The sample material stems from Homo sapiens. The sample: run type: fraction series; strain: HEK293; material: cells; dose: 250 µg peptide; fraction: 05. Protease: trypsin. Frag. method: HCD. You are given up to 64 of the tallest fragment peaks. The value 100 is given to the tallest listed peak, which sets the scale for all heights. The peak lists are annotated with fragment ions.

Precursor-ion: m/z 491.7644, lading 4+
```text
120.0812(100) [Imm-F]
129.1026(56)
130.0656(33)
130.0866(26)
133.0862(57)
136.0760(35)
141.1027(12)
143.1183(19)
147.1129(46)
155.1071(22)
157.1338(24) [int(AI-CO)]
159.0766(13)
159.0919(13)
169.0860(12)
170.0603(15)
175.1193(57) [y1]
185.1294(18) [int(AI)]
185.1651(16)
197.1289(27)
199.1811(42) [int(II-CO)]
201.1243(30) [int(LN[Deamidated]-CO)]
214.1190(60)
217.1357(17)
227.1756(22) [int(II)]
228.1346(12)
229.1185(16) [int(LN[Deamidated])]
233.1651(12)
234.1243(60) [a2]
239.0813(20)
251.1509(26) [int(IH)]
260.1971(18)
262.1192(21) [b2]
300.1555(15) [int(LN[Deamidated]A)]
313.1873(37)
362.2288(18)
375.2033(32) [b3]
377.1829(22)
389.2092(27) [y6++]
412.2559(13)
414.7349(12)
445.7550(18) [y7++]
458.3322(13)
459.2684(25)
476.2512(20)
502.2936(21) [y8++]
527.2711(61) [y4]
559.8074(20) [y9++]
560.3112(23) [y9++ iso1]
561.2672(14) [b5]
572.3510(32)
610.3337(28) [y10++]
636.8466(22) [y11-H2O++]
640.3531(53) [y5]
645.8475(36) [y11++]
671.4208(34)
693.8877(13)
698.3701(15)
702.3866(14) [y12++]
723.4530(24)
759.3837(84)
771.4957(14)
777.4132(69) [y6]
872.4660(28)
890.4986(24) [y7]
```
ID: NFLN[Deamidated]AIATDIIHLHSQR
Confidence in the match: 95%
Modified residues: deamidation on N4
Calculated monoisotopic mass: 1963.0276 Da
Precursor mass error: +0.5 ppm
Order taken from the database: N1-F2, N4-A5, H14-Q16